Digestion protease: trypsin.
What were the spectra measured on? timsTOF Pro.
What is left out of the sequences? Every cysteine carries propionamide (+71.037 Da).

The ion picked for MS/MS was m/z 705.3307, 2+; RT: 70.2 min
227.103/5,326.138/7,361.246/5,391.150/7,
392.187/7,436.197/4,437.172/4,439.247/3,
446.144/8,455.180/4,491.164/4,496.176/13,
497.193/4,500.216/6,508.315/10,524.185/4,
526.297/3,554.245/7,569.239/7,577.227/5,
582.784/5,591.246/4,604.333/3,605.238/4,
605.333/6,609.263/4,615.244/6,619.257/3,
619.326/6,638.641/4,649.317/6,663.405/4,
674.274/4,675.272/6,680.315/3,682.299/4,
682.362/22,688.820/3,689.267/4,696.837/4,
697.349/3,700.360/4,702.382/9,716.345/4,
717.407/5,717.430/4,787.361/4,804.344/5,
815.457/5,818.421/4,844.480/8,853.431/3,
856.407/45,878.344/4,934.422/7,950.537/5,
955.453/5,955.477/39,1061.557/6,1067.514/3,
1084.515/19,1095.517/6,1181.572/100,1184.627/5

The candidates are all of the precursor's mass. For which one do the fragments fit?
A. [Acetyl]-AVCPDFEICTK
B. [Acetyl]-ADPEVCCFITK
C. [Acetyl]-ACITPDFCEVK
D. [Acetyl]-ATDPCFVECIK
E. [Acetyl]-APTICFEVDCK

Candidate B: [Acetyl]-ADPEVCCFITK. Matched fragment ions of the b and y series: 0 for A, 10 for B, 0 for C, 0 for D and 0 for E.

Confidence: 99%
Annotation: {"y9": 1181.572, "y6": 856.407, "y7": 955.477, "y5": 682.362, "y8": 1084.515, "y4": 508.315, "b3": 326.138, "b5": 554.245, "internal PEVC": 500.216, "y3": 361.246, "internal PE": 227.103, "b4": 455.180, "b4-H2O": 437.172}